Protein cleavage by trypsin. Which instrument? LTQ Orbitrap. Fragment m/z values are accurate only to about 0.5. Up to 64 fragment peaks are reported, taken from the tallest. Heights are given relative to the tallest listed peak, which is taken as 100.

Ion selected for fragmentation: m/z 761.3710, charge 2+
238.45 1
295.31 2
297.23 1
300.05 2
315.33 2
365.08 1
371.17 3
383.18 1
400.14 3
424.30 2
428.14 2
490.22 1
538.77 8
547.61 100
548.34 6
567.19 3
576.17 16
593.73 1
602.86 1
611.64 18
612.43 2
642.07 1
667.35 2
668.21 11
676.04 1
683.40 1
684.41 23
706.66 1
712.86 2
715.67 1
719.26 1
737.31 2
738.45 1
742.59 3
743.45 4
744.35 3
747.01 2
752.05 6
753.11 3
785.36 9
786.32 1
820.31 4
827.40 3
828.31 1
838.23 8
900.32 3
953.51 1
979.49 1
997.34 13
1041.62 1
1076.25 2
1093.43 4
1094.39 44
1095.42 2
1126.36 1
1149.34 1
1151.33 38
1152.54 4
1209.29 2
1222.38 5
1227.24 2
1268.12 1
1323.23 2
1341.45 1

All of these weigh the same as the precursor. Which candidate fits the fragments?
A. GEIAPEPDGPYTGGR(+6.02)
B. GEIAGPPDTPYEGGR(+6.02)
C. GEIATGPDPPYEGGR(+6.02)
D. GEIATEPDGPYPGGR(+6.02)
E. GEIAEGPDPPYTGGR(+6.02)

It's B: GEIAGPPDTPYEGGR(+6.02). b and y ions matched: 13 for A, 21 for B, 14 for C, 11 for D and 13 for E.

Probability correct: 99%
What each peak is: {"y3 +GGR(+6.02)": 295.31, "y4 +E": 424.30, "y6 +PY": 684.41, "y7 +T": 785.36, "y8 +D": 900.32, "y9 +P": 997.34, "y10 +P": 1094.39, "y10(2+)": 547.61, "y11 +G": 1151.33, "y11(2+)": 576.17, "y12 +A": 1222.38, "y12(2+)": 611.64, "y13(2+) +I": 668.21, "b3 +GEI": 300.05, "b4 +A": 371.17, "b5 +G": 428.14, "b9": 838.23, "b12 +PYE": 1227.24, "y10-H2O(2+)": 538.77, "y11-H2O(2+)": 567.19, "b9-H2O": 820.31, "a5": 400.14, "y7 M+1": 786.32, "y10 M+1": 1095.42}